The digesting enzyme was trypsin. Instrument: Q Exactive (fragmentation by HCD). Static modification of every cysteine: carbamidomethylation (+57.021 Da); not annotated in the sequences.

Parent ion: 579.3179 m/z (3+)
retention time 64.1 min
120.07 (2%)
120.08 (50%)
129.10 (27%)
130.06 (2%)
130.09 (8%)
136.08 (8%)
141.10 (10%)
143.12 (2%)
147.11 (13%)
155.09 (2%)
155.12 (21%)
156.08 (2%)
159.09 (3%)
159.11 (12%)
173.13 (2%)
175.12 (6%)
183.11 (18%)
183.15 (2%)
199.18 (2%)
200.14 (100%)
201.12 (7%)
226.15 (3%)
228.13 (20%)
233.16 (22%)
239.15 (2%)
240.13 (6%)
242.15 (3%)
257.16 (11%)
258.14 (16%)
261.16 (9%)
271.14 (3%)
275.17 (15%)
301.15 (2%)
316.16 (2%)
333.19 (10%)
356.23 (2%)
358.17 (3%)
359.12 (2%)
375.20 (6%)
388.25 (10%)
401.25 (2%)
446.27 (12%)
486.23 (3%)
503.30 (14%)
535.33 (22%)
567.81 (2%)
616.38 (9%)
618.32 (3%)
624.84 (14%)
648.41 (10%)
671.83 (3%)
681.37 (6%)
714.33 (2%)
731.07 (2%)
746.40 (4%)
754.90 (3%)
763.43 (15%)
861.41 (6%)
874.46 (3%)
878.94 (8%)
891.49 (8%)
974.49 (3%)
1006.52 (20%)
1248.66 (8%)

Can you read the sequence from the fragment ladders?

The precursor m/z of 579.3179 at charge 3+ translates to a neutral mass of 1734.932 Da.

y-ion ladder, read starting at the C-terminus, from H2O plus a proton (19.018):
y1 147.11: +128.09 = K
y2 275.17: +128.06 = Q
y3 388.25: +113.08 = L/I
y4 535.33: +147.08 = F
y5 648.41: +113.08 = L/I
y6 763.43: +115.02 = D
y7 891.49: +128.06 = Q
y8 1006.52: +115.03 = D
y 1248.66: +242.14 = a gap that may be E + L/I, or K + N (this step gives no order)
Going from the last y ion to the whole peptide (MH+): 487.28 = a gap that this step does not resolve

The b ions, taken from the N-terminus, build up from a proton (1.007):
b2 228.13: +227.12 = a gap that may be A + R, or L/I + N, or Q + V (this step gives no order)
b3 375.20: +147.07 = F

b 375.20 plus y 1248.66 differs from the neutral mass plus two protons by 113.09 = L/I

Together the steps give <gap 227.12>FL<gap 242.14>DQDLFLQK, with each open stretch written as its mass. I and L are not distinguished.

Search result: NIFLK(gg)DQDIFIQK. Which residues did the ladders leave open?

227.12 Da is NI, whose residues add up to 227.127.
242.14 Da is K(gg), whose residues add up to 242.138.
Its calculated mass is 1734.930 Da, and the precursor gives 1734.932.

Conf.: 99%
Matched peaks:
| m/z | ion |
|---|---|
| 120.08 | F immonium |
| 129.10 | y1-H2O |
| 130.09 | y1-NH3 |
| 147.11 | y1 |
| 200.14 | a2 |
| 228.13 | b2 |
| 233.16 | IF-CO internal |
| 242.15 | IQ internal |
| 257.16 | y2-H2O |
| 258.14 | y2-NH3 |
| 261.16 | IF internal |
| 275.17 | y2 |
| 356.23 | LK(gg) internal |
| 358.17 | K(gg)D internal |
| 359.12 | DQD internal |
| 375.20 | b3 |
| 388.25 | y3 |
| 486.23 | K(gg)DQ internal |
| 503.30 | FLK(gg) internal |
| 535.33 | y4 |
| 616.38 | IFLK(gg) internal |
| 618.32 | FLK(gg)D internal |
| 624.84 | y9 2+ |
| 648.41 | y5 |
| 681.37 | y10 2+ |
| 746.40 | y6-NH3 |
| 754.90 | y11 2+ |
| 763.43 | y6 |
| 874.46 | y7-NH3 |
| 891.49 | y7 |
| 1006.52 | y8 |
| 1248.66 | y9 |